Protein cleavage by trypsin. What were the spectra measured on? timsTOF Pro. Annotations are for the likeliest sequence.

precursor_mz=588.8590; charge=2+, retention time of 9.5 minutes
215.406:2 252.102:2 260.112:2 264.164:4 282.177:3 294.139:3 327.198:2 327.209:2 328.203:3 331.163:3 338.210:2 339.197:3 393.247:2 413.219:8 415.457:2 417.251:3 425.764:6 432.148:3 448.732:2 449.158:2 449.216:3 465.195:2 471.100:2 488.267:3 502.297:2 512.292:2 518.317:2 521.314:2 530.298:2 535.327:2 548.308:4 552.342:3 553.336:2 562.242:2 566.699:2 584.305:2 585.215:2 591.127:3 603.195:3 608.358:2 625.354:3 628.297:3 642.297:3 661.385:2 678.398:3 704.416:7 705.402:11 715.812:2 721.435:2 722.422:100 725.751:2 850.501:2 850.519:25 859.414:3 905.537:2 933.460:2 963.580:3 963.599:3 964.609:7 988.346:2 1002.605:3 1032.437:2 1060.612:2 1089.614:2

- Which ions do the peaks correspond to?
  413.219 (y3 +THR), 512.292 (y4 +V), 722.422 (y6 +PL), 850.519 (y7 +K), 425.764 (y7++), 963.599 (y8 +I), 327.198 (b3 +VNI), 552.342 (b5 +KP), 1002.605 (b9), 608.358 (y5-NH3), 704.416 (y6-H2O), 705.402 (y6-NH3), 417.251 (y7-NH3++), 1060.612 (y9-NH3), 535.327 (b5-NH3)

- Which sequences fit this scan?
  VNIKPLVTHR
Probability correct: 99%
Other possibilities: none found

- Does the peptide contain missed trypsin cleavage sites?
  There are none.

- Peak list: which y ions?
  y3, y4, y6, y7 and y8.